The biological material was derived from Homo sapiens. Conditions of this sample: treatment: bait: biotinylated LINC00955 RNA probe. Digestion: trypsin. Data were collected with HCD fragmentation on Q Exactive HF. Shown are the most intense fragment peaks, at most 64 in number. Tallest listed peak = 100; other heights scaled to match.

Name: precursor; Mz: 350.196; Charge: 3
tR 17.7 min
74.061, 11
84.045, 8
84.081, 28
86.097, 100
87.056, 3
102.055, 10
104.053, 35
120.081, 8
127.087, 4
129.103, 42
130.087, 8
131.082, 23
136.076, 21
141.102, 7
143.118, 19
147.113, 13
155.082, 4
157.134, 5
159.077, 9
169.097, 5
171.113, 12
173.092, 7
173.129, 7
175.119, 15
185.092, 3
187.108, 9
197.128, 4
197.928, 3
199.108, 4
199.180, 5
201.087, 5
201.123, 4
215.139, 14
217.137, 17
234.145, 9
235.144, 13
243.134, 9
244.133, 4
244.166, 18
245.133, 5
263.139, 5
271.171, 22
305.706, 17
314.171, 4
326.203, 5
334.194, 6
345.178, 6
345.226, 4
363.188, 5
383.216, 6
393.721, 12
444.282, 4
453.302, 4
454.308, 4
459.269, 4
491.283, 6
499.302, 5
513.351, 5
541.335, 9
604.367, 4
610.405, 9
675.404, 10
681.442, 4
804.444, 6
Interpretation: MIEAIKESK (confident, 99%)
PTMs: none
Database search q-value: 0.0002
Source protein: FACT complex subunit SPT16 (SUPT16H, Q9Y5B9)
Residues: 121-129
Observed mass: 1047.566 Da
Order not fixed by the main ion series: none
Peaks accounted for: y1(2+) = 74.06, immonium E-18 = 84.05, immonium K-17 = 84.08, immonium L/I = 86.10, immonium E = 102.06, immonium M = 104.05, y1-18 = 129.10, y1-17 = 130.09, y1 = 147.11, y3-18(2+) = 173.09, a2 = 217.14, y2 = 234.15, b2 = 245.13, int(IEA) = 314.17, y3-18 = 345.18, y3 = 363.19, y7-18(2+) = 393.72, y8(2+) = 459.27, y4 = 491.28, y5 = 604.37, y6 = 675.40, y7 = 804.44